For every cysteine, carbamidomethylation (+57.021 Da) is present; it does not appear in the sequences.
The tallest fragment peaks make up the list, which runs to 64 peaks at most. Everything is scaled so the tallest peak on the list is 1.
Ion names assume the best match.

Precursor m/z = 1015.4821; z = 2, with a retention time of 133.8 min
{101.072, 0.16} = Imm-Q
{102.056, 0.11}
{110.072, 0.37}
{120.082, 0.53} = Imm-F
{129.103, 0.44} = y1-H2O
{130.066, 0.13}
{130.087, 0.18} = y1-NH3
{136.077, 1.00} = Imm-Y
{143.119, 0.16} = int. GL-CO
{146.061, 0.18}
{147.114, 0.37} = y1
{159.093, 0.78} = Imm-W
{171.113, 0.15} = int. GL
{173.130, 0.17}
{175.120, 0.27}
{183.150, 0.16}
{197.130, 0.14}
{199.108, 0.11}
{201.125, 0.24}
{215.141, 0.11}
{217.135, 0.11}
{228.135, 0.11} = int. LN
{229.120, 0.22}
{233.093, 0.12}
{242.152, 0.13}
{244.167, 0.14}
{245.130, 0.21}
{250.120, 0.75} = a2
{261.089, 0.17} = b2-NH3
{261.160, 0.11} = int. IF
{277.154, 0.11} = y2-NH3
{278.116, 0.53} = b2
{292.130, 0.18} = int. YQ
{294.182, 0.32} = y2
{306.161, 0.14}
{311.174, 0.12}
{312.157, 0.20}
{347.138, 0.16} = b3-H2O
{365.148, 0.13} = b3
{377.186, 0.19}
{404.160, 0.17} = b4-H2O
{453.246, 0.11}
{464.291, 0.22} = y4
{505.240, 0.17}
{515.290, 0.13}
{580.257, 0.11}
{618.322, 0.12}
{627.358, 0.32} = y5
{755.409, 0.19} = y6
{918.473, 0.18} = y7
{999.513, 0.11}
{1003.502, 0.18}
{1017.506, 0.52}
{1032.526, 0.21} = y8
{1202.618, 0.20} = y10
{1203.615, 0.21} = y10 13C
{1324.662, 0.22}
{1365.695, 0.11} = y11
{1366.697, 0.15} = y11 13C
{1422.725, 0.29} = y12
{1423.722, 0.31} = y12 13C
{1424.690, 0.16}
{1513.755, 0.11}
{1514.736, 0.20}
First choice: NYSGWGYGLNYQYGIFK
Confidence: secure, 99%
Molecular formula: C98H128N22O26
Monoisotopic mass: 2028.9370 Da
Error: +6.2 ppm
Matched intensity: 61%
Source protein: Alpha-1,4 glucan phosphorylase (GPH1, A0A1D8PQQ3)
Residues whose order the peaks leave open: N1-Y2, G4-W5, G8-L9, G14-I15

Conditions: Sample species: Candida albicans. Sample details: material: isolated mitochondria; extract: FASP trypsin digest. Cleaved with trypsin. Fragment spectra were generated by HCD and measured on LTQ Orbitrap Elite.